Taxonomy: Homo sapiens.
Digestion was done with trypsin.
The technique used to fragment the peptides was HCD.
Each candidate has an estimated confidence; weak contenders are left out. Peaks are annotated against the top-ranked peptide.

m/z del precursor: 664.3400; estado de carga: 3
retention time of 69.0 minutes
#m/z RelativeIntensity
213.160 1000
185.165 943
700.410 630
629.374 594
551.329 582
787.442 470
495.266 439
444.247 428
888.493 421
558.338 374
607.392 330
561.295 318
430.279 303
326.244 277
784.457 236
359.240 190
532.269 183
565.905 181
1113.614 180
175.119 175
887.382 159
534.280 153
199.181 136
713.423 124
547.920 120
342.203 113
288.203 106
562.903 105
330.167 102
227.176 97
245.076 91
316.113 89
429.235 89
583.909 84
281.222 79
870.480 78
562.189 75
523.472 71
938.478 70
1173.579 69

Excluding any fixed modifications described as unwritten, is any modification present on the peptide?
Yes, this peptide carries oxidation on M10.

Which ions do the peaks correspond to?
175.119 = y1, 185.165 = a2, 199.181 = internal-IL-CO, 213.160 = b2, 227.176 = internal-IL, 245.076 = internal-DE, 288.203 = y2, 316.113 = internal-DEA, 326.244 = b3, 342.203 = internal-ILD, 359.240 = y3, 430.279 = y4, 558.338 = y5, 629.374 = y6, 700.410 = y7, 787.442 = y8, 870.480 = y9-H2O, 888.493 = y9, 938.478 = b9-H2O, 1173.579 = y12-CH4SO

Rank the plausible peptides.
IVILDEADSM(+15.99)TSAAQAALR
Confidence: 0.90

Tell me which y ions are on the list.
y1, y2, y3, y4, y5, y6, y7, y8 and y9.